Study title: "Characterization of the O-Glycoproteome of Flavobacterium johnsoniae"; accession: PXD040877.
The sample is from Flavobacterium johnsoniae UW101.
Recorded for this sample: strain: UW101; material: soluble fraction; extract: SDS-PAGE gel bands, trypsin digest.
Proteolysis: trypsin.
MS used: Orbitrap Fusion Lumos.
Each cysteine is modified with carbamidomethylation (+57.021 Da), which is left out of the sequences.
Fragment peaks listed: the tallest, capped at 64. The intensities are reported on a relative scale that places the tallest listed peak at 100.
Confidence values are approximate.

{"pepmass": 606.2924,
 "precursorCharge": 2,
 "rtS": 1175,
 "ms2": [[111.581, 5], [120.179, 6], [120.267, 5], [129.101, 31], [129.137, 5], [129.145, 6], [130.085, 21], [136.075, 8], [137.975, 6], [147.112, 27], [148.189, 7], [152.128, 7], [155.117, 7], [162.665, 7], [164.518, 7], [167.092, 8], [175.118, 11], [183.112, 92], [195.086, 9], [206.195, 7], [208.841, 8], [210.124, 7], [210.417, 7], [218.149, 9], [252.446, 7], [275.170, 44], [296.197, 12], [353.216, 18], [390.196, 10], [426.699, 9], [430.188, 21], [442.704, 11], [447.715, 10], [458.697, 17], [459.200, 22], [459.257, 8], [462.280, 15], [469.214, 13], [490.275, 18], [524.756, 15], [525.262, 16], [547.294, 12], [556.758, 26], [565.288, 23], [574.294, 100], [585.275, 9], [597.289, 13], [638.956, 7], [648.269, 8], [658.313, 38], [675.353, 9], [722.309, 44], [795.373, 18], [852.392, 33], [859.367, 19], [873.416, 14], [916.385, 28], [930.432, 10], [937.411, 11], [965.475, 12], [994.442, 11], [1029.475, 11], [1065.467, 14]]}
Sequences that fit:
#1 [Delta:H(2)C(2)]-VGIGHGQM[Oxidation]DGAK (70%)
Peak identities:
- y1-H2O, 129.101
- y1-NH3, 130.085
- y1, 147.112
- a2, 155.117
- int. GH-CO, 167.092
- b2, 183.112
- int. GH, 195.086
- y2, 218.149
- y3, 275.170
- b3, 296.197
- b4, 353.216
- y4, 390.196
- y9-CH4SO^2, 426.699
- y8^2, 430.188
- y9^2, 458.697
- a5, 462.280
- b9^2, 469.214
- b5, 490.275
- b6, 547.294
- p-CH4SO^2, 574.294
- p-H2O^2, 597.289
- y6-NH3, 648.269
- y7-CH4SO, 658.313
- b7, 675.353
- y7, 722.309
- y8-CH4SO, 795.373
- y9-CH4SO, 852.392
- y8, 859.367
- b9-CH4SO, 873.416
- y9, 916.385
- b10-CH4SO, 930.432
- b9, 937.411
- y10-CH4SO, 965.475
- b10, 994.442
- y10, 1029.475
- b11, 1065.467